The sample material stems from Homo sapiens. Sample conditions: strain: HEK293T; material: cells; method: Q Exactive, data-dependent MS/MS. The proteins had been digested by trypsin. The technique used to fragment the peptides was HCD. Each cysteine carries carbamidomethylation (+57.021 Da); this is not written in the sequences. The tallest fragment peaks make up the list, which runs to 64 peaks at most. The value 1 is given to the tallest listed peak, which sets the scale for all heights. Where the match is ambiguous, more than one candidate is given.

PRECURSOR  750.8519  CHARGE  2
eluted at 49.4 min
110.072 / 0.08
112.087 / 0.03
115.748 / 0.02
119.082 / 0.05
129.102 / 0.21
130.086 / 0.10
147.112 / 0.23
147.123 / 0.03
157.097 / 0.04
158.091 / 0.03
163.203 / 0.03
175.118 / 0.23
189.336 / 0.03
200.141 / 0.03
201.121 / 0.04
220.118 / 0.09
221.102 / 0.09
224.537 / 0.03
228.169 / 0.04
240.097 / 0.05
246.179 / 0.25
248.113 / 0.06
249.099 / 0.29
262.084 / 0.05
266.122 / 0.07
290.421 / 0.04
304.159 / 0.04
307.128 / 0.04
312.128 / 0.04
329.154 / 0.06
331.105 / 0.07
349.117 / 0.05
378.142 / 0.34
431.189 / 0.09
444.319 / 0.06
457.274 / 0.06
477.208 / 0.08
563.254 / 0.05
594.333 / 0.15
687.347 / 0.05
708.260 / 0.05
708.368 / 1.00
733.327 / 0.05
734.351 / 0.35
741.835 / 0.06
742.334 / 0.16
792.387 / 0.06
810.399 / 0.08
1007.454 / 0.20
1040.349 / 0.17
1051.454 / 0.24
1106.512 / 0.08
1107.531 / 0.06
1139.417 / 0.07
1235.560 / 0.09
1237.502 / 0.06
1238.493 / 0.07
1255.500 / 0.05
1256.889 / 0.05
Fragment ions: 147.112 = y1; 246.179 = y2; 444.319 = y4; 1007.454 = y8; 1106.512 = y9; 1235.560 = y10; 266.122 = b2; 1255.500 = b10; 129.102 = y1-H2O; 130.086 = y1-NH3; 228.169 = y2-H2O; 248.113 = b2-H2O; 249.099 = b2-NH3; 378.142 = b3-NH3; 477.208 = b4-NH3; 1040.349 = b8-NH3; 1139.417 = b9-NH3; 1237.502 = b10-H2O; 1238.493 = b10-NH3; 741.835 = parent-H2O 2+; 742.334 = parent-NH3 2+; 110.072 = imm H
Top candidate: QHEVCCQDVVVK - confident, 99%
Theoretical neutral mass: 1499.6861 Da
Precursor error: +2.1 ppm
Explained intensity: 44%
Protein: E3 ubiquitin-protein ligase SHPRH (SHPRH, Q149N8)
Protein's organism: Homo sapiens
Order not shown by the fragments: Q1-H2, C5-D8